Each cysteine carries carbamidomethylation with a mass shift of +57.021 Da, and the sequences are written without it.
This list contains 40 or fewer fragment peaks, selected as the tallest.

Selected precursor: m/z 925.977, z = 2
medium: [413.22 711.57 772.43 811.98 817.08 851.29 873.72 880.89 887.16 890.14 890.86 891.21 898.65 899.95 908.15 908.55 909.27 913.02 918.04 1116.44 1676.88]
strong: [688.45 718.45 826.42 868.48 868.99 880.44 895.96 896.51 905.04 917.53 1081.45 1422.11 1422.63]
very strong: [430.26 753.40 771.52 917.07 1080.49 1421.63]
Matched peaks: {"y3": 430.26, "y6": 771.52, "y11^2+": 688.45, "y13^2+": 826.42, "b6": 718.45, "b9": 1080.49, "b12": 1421.63, "b12^2+": 711.57, "b14": 1676.88, "y3-NH3": 413.22, "prec-H2O^2+": 917.07, "y6 M+1": 772.43, "b9 M+1": 1081.45}
Candidates, best first:
#1 AKFEELCSDLLDRVR [99%]
PTMs: only the fixed ones; Molecular formula: C79H131N23O26S; Intensity explained: 52%

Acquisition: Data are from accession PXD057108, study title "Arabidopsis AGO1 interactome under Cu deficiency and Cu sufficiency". The sample was prepared from Arabidopsis thaliana. Sample conditions: strain: Col-0; material: seedlings; time: 12 days growth; extract: Strep-Tactin affinity purification of TST-AGO1 complexes. Proteins were cut into peptides with trypsin. The peptide ions were fragmented by CID; the mass spectrometer was Orbitrap Fusion. MS2 resolution: low (0.5 m/z tolerance).